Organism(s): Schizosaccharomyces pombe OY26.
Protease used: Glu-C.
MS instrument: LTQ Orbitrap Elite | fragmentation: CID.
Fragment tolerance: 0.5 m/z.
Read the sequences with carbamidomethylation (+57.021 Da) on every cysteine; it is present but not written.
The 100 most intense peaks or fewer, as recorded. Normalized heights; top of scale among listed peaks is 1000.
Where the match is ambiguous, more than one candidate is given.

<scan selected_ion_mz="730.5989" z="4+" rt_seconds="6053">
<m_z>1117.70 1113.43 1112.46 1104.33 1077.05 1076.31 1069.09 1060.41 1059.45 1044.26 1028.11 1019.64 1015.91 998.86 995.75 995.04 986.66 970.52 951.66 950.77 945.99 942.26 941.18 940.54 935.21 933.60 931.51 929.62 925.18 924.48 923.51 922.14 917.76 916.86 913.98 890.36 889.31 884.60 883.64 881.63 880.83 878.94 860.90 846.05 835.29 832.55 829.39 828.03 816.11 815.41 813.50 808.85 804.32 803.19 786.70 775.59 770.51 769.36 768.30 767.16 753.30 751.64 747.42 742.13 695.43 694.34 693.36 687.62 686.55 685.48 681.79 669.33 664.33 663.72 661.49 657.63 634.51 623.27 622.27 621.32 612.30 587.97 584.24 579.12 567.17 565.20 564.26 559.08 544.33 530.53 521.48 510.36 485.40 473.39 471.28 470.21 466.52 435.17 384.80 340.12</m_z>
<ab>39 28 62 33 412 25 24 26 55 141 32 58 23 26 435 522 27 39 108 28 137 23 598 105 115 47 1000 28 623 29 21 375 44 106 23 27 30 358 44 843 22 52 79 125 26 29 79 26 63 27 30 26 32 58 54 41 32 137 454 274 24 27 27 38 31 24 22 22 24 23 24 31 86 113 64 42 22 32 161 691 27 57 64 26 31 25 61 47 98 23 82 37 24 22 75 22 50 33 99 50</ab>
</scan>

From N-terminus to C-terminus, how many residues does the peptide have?
Peptide length = 25 residues.

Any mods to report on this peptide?
No.

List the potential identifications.
VGLDVLVHGEPERNDMVQYFGERME
Estimated probability: 0.99
Competing matches: n/a

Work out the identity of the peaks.
y6++ at 384.80, y3 at 435.17, b15+++ at 544.33, y4 at 564.26, y4 13C at 565.20, y5 at 621.32, y5 13C at 622.27, b18+++ at 663.72, b20+++ at 767.16, y6 at 768.30, y6 13C at 769.36, y21+++ at 846.05, b16++ at 881.63, y23+++ or b17-H2O++ at 922.14, b24+++ at 925.18, y7 at 931.51, y24+++ at 941.18, b18++ at 995.04, b10 at 1019.64, y17++ at 1044.26, y8 at 1059.45, y8 13C at 1060.41

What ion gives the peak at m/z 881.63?
Ion: b16++. m/z: 881.63. Corresponds to the first 16 residues (VGLDVLVHGEPERNDM), charge 2+.

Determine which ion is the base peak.
Identity of m/z 931.51: y7 - the last 7 residues (YFGERME), charge 1+.

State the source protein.
Probable 5-methyltetrahydropteroyltriglutamate--homocysteine methyltransferase (met26, Q9UT19), residues 486 to 510.